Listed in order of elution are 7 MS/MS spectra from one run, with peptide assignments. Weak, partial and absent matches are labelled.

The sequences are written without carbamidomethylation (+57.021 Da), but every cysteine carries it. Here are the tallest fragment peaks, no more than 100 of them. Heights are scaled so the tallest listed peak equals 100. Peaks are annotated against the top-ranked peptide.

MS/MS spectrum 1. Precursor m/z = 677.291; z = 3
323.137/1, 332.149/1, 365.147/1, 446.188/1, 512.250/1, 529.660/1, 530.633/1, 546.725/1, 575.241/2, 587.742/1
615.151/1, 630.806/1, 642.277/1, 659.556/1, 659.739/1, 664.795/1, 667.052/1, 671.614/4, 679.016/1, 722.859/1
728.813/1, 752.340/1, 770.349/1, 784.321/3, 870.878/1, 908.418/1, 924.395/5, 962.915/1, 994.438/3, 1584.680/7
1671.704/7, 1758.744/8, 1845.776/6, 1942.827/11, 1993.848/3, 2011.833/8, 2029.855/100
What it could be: unidentified
Neutral mass: 2028.851 Da

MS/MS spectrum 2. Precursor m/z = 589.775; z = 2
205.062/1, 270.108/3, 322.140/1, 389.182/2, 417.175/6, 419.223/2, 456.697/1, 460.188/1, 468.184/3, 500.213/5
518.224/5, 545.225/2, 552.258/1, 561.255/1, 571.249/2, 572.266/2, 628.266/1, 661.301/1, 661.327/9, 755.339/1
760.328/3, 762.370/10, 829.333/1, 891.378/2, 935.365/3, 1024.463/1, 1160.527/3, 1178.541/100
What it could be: unassigned
Neutral mass: 1177.535 Da

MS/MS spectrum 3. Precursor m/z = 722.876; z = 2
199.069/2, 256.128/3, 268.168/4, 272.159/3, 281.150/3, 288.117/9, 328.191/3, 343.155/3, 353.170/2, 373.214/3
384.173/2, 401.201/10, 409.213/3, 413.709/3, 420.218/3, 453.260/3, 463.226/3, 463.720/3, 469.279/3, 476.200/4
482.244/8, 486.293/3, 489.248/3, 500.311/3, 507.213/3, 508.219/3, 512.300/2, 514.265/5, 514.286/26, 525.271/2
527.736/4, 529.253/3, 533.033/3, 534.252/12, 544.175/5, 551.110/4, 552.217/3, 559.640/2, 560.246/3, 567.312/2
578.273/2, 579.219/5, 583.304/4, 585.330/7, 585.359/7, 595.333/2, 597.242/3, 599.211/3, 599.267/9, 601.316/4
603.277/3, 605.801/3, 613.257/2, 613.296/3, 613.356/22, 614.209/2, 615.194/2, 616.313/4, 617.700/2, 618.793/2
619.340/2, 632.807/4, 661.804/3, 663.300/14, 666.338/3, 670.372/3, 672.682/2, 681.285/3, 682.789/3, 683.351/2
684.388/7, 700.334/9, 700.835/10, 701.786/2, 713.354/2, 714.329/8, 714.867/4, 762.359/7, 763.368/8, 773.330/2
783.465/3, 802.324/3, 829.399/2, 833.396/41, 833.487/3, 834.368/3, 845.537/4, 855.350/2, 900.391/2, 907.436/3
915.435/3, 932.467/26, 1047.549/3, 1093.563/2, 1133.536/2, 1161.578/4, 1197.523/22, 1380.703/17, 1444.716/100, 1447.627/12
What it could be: no peptide assigned
Neutral mass: 1443.737 Da

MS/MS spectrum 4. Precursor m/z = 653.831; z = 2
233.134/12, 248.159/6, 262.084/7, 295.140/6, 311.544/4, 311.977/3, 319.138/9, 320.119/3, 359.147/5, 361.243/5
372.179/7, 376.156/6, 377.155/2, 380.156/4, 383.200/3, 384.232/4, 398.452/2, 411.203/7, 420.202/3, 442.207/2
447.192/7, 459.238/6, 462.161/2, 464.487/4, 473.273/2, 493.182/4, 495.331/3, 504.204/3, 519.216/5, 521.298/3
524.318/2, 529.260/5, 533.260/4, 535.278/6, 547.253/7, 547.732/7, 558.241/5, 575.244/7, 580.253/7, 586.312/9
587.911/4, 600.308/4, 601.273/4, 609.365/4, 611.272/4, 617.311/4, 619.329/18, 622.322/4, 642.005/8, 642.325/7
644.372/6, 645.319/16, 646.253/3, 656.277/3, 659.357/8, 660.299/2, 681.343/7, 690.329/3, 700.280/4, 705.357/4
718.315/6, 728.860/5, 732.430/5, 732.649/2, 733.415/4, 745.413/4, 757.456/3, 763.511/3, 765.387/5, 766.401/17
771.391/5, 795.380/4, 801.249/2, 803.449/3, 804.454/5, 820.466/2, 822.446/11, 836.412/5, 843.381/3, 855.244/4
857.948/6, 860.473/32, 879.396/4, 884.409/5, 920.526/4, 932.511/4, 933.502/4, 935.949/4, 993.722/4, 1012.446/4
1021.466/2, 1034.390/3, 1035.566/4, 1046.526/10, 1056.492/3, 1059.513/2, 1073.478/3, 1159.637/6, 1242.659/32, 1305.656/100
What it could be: unknown
Neutral mass: 1305.647 Da

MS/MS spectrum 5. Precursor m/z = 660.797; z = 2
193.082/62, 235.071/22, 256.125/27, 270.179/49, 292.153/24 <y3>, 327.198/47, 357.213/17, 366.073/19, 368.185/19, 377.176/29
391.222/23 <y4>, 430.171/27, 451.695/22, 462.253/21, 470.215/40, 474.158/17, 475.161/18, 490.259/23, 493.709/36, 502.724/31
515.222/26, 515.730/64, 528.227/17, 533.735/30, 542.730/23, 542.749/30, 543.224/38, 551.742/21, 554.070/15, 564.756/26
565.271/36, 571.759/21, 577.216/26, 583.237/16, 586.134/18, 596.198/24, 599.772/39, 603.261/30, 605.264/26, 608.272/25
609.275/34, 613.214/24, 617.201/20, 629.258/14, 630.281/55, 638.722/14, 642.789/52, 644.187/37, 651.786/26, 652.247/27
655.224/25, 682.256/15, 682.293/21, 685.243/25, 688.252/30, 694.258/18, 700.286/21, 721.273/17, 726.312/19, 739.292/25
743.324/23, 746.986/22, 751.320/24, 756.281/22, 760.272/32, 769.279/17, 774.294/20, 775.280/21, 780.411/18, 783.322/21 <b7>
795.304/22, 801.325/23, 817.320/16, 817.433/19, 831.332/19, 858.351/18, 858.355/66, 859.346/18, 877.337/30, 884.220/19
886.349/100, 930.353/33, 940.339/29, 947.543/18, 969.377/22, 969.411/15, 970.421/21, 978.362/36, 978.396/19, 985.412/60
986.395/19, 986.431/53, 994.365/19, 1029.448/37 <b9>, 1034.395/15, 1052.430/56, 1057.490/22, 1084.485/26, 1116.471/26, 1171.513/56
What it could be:
1. FCM[Oxidation]GVATFVTTA 0.30
2. something else 0.70
Neutral mass: 1319.579 Da

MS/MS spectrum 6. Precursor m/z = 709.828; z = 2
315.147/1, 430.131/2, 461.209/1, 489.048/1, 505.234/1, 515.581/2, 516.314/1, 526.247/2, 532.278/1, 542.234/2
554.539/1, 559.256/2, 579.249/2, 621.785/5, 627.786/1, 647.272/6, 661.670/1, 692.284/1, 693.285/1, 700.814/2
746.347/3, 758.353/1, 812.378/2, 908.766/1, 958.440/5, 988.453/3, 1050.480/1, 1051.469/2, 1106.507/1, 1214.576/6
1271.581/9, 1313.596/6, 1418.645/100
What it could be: no peptide assigned
Neutral mass: 1417.641 Da

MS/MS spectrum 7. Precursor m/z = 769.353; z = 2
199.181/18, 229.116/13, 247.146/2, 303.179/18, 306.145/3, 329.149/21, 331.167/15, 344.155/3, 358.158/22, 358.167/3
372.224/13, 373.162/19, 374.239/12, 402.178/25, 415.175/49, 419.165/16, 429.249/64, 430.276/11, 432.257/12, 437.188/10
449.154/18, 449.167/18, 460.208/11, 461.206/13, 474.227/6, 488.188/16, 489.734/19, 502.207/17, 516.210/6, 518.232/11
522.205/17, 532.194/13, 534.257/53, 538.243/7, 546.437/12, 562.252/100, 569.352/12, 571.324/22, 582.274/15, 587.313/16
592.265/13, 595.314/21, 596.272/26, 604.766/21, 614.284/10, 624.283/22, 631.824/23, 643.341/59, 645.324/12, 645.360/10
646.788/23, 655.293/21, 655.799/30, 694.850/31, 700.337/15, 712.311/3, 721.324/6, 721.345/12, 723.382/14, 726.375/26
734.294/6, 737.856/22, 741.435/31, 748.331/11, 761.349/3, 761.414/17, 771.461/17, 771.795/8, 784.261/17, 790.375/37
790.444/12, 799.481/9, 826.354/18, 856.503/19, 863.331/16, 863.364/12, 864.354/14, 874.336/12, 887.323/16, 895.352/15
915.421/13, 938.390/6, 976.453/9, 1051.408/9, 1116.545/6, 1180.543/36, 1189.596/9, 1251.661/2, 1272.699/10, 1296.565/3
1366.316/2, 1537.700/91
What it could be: unidentified
Neutral mass: 1536.691 Da

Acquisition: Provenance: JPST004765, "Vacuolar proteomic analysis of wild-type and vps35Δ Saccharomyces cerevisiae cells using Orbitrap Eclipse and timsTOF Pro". The specimen is from Saccharomyces cerevisiae. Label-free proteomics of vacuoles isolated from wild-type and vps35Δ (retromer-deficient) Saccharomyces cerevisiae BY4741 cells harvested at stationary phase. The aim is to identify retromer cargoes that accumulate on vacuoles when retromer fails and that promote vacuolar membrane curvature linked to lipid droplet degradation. Experimental condition: strain: BY4741; material: isolated vacuoles; genotype: wild type; time: stationary phase. Cleaved with trypsin.